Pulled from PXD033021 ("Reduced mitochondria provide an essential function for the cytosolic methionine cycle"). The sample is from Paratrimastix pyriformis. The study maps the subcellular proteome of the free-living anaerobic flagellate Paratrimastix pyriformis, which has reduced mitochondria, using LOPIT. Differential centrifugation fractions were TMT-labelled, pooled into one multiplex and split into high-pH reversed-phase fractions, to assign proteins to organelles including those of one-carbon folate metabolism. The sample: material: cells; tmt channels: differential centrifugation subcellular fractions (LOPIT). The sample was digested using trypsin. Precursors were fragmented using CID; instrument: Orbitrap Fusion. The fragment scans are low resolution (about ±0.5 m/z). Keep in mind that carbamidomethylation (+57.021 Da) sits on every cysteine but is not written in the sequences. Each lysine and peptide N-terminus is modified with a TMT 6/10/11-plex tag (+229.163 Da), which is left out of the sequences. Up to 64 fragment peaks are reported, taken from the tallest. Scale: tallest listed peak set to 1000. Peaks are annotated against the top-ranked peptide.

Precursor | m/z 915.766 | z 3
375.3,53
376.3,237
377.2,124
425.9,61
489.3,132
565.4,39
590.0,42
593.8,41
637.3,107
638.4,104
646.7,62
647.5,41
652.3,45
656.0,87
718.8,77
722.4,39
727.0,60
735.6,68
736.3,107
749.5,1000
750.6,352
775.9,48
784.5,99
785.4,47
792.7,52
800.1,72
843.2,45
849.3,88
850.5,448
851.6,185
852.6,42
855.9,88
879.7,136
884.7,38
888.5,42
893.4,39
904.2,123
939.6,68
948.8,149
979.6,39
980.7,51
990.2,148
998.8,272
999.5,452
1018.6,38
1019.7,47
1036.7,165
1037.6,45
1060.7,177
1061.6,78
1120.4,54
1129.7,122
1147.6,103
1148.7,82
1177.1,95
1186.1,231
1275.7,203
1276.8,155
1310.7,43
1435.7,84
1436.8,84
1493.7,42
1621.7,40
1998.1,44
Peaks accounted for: y1+ +K (376.3) | y2+ +L (489.3) | y4+ +PY (749.5) | y4++ (375.3) | y5+ +T (850.5) | y5++ (425.9) | y6+ +E (979.6) | y7+ +G (1036.7) | y10+ +GGC (1310.7) | y10++ (656.0) | y11++ +C (736.3) | y13++ +GA (800.1) | b3+ +M(ox)PY (637.3) | b4+ +F (784.5) | b6+ +EF (1060.7) | b7+ +S (1147.6) | b9+ +GA (1275.7) | b10+ +C (1435.7) | b15++ (948.8) | b16++ +T (998.8) | y7-H2O+ (1018.6) | y11-H2O++ (727.0) | b15-H2O++ (939.6) | y4+ 13C (750.6) | b4+ 13C (785.4) | y5+ 13C (851.6) | y7+ 13C (1037.6) | b6+ 13C (1061.6) | b7+ 13C (1148.7) | b9+ 13C (1276.8) | b10+ 13C (1436.8)
Suggested sequence: M(ox)PYFEFSGACGGCGETPYLK
Probability correct: 0.99
Modifications: oxidation on M1
Explained intensity: 64%
Bond coverage: 12 of 19
Stretches of unproven order: M1-Y3, E5-F6, G8-A9, G11-C13, P17-Y18